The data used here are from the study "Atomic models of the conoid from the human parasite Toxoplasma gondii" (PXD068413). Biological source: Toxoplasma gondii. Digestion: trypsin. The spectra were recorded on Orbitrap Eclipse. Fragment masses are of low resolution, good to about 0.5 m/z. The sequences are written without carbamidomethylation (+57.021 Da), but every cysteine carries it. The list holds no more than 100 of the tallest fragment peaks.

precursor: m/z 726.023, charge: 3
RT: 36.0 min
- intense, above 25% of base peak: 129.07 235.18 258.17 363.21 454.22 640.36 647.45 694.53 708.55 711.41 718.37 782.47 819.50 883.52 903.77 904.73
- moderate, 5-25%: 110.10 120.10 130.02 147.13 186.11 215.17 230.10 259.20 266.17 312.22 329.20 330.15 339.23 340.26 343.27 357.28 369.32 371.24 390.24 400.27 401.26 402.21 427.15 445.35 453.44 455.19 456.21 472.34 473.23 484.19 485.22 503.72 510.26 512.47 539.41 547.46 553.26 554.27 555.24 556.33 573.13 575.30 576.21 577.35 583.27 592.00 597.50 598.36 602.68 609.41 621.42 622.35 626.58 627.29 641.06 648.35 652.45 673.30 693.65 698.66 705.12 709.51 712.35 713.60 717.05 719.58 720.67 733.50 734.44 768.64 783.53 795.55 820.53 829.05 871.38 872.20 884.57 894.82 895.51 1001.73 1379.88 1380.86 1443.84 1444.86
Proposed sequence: GAELPHKPSFTQTAASVCM[Oxidation]K
Confidence: secure
PTMs: oxidation on M19
Formula: C93H150N26O30S2
Theoretical neutral mass: 2175.0453 Da
Explained intensity: 31%
Bond coverage: 11 of 19
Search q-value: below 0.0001
Protein match: Microtubule associated protein SPM2 (SPM2, S8GR18)
Location: 271-290
Peak annotations: 147.13 (y1) | 454.22 (y3) | 553.26 (y4) | 640.36 (y5) | 711.41 (y6) | 782.47 (y7) | 883.52 (y8) | 903.77 (y16^2) | 129.07 (b2) | 258.17 (b3) | 371.24 (b4) | 733.50 (b7) | 647.45 (b12^2) | 343.27 (a4) | 577.35 (a6) | 110.10 (immonium H) | 120.10 (immonium F) | 734.44 (b7+i) | 783.53 (y7+i) | 884.57 (y8+i)